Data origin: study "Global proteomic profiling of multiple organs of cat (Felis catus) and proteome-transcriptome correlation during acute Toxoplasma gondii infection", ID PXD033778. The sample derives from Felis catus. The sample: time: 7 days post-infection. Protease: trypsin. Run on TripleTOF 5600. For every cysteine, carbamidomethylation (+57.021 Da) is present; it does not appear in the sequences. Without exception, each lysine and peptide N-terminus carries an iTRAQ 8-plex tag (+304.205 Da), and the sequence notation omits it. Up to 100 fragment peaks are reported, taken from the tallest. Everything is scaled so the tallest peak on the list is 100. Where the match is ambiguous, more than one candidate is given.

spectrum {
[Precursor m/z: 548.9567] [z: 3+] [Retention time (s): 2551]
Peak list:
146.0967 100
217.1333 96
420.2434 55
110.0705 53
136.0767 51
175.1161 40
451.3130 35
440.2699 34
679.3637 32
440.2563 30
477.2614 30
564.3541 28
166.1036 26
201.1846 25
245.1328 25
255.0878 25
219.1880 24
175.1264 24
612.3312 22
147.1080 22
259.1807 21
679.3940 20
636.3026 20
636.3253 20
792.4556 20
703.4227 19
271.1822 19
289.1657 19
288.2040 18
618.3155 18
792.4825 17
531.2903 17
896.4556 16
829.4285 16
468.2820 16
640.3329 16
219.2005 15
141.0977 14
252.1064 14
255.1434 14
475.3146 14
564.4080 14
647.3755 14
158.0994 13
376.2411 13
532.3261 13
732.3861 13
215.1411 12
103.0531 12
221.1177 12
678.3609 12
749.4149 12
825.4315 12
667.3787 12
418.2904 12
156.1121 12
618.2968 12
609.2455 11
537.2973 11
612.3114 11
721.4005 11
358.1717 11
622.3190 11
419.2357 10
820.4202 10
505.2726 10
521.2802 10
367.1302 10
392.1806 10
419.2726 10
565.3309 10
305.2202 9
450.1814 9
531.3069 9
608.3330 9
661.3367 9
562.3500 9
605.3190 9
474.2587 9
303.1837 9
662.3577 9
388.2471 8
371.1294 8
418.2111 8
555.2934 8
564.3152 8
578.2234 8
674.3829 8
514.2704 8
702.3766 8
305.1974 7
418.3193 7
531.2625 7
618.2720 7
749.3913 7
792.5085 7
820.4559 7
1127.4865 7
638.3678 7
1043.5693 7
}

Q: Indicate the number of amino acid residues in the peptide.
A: 11 amino acid residues.

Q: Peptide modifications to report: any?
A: Modifications to report: none.

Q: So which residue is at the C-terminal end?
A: That is arginine (R).

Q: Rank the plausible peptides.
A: DESLAFFIENR (99%)

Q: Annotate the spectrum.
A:
175.1161 → y1
289.1657 → y2
418.2111 → y3
420.2434 → b1
505.2726 → y8^2
514.2704 → y4-NH3
521.2802 → a2
531.2625 → b2-H2O
531.2903 → y4
618.2968 → b3-H2O
636.3253 → b3
661.3367 → y5-NH3
678.3609 → y5
749.3913 → b4
820.4202 → b5
825.4315 → y6
896.4556 → y7

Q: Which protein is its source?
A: Transferrin receptor protein 1 (TFRC, Q9MYZ3), residues 171 to 181 (other genes whose proteins hold it: 1).